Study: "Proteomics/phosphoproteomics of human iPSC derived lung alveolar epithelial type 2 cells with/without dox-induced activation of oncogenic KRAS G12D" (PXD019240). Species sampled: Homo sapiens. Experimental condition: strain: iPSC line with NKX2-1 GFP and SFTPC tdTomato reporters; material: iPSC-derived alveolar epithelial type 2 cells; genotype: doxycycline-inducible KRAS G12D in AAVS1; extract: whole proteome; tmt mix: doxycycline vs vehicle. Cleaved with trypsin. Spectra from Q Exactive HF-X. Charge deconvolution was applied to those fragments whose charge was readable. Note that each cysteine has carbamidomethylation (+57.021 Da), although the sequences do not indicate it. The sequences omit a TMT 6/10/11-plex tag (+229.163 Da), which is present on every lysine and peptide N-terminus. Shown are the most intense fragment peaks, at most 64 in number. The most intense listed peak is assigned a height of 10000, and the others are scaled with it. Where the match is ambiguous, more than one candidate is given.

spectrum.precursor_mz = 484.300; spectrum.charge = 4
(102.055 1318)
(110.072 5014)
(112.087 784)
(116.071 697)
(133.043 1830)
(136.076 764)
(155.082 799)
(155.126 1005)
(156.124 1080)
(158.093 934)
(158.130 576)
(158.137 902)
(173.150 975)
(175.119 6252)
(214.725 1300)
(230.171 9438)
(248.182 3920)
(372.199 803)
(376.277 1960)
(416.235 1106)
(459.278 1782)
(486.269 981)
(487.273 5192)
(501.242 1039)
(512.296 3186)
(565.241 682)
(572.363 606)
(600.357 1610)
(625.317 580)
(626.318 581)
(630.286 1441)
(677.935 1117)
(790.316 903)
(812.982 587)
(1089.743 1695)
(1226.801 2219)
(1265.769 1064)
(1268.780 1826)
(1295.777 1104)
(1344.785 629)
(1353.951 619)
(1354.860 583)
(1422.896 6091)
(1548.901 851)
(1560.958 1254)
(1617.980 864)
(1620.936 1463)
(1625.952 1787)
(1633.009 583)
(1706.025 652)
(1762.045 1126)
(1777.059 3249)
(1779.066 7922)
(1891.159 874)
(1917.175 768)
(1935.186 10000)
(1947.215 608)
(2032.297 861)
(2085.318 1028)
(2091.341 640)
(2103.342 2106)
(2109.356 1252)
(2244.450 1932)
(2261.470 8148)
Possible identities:
  VKYTKDHTVR - 60%
  none of these - 40%
Measured neutral mass: 1933.171 Da
Labelled peaks:
  110.072 immonium H
  112.087 immonium R-NH3
  136.076 immonium Y
  158.093 y1-NH3
  175.119 y1
  230.171 tag ion
  512.296 y4
  1422.896 b6